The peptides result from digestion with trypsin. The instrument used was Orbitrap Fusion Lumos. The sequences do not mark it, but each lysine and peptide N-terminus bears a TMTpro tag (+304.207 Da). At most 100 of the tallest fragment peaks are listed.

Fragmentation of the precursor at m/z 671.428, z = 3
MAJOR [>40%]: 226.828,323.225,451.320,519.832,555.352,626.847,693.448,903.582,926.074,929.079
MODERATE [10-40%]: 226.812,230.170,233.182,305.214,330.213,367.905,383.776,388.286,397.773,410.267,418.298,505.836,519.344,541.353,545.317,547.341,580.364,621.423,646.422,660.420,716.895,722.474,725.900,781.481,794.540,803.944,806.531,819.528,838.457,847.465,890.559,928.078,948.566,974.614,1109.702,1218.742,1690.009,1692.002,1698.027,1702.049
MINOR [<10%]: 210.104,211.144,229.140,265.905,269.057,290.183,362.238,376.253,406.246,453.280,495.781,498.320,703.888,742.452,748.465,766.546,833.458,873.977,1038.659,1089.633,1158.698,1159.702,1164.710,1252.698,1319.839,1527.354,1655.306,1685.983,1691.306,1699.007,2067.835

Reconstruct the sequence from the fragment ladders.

Since the precursor at m/z 671.428 has charge 3+, its neutral mass is 2011.262 Da.

y series, reading in from the C-terminus, initial value water plus a proton (19.018):
y1 451.320: +432.302 = K(+304.21)
y2 580.364: +129.044 = E
y3 693.448: +113.084 = L/I
y4 806.531: +113.083 = L/I
y5 903.582: +97.051 = P
y6 974.614: +71.032 = A
y8 1218.742: +244.128 = tentatively F + P, or L/I + M, order unknown
Taking the last y ion from MH+ leaves 793.53 = tentatively G + K(+304.21), after taking off the terminal +304.21, order unknown

Series: b; read from: N-terminus; start: a proton (1.007):
b1 362.238: +361.231 = G with the terminal +304.21
b2 794.540: +432.302 = K(+304.21)
b4 1038.659: +244.119 = tentatively F + P, or L/I + M, order unknown
b5 1109.702: +71.043 = A
b7 1319.839: +210.137 = tentatively L/I + P, order unknown
MH+ less water exceeds the last b ion by 674.42, corresponding to unidentified residues

Combined: GK[244.119]APLLEK. These steps give only the mass of each gap. L is written for L/I.

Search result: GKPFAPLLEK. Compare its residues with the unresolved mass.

244.119: PF, 244.121 by calculation
The whole peptide comes to 2011.265 Da, against 2011.262 measured.

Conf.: 99%
Peak assignments: {"305.214": "cleaved tag", "362.238": "b1", "397.773": "b2^2", "451.320": "y1", "519.832": "b4^2", "555.352": "b5^2", "580.364": "y2", "660.420": "b7^2", "693.448": "y3", "748.465": "int KPFA", "766.546": "a2", "781.481": "b9^2", "794.540": "b2", "806.531": "y4", "903.582": "y5", "974.614": "y6", "1038.659": "b4", "1109.702": "b5", "1218.742": "y8", "1319.839": "b7"}